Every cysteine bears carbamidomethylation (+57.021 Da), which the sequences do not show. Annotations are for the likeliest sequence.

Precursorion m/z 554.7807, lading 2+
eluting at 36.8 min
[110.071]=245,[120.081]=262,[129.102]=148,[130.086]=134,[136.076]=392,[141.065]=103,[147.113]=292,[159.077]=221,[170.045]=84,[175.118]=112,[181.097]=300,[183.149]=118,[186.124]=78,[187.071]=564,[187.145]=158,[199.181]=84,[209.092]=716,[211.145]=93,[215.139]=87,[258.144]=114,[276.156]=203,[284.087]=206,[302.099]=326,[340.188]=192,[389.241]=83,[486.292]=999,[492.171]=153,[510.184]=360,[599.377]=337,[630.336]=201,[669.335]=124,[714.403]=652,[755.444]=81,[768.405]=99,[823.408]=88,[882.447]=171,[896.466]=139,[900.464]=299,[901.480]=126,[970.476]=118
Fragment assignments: 147.113 y_1 +K, 276.156 y_2 +E, 389.241 y_3 +L, 486.292 y_4 +P, 599.377 y_5 +L, 714.403 y_6 +D, 900.464 y_8 +GE, 209.092 b_2 +[-17.0265]-QP, 510.184 b_5 +GED, 129.102 y_1-H2O, 130.086 y_1-NH3, 258.144 y_2-H2O, 492.171 b_5-H2O, 181.097 a_2, 159.077 int. GE-CO, 183.149 int. LP-CO, 187.071 int. GE, 211.145 int. LP, 284.087 int. GED-H2O, 302.099 int. GED, 340.188 int. PLE
Match: [-17.0265]-QPGEDLPLEK 0.99
Modifications: cyclisation to pyroglutamate on the N-terminus
Chemical formula: C49H77N11O18
Calculated monoisotopic mass: 1107.5448 Da
Precursor error: +1.8 ppm
Intensity explained: 70%
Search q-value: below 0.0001
Order not fixed by the main ion series: Q1-P2, G3-E4

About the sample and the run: Species of origin: Scophthalmus maximus. Experimental condition: material: liver lipid droplets; time: 48 hours post-injection; treatment: PBS injection (control). Protein cleavage by trypsin. Measured on Q Exactive HF (HCD).